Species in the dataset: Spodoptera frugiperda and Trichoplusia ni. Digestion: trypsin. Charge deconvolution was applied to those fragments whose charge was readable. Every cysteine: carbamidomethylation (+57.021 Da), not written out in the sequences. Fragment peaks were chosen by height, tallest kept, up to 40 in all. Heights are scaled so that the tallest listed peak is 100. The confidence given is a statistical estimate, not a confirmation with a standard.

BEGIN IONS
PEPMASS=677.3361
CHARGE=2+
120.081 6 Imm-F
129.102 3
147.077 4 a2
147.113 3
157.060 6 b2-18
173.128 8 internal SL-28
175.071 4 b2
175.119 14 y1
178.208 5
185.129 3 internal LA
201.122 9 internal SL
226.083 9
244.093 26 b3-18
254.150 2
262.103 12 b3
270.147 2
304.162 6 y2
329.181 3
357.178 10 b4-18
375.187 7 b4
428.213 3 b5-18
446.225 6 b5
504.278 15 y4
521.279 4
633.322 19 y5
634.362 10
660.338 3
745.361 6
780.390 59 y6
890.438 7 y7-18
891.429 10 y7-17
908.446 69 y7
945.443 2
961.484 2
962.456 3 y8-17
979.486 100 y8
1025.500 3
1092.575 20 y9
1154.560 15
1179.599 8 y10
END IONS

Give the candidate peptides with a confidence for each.
SSSLAQFESLER
Est. probability: 99%
Could also be: -

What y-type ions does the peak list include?
y1, y2, y4, y5, y6, y7, y8, y9 and y10.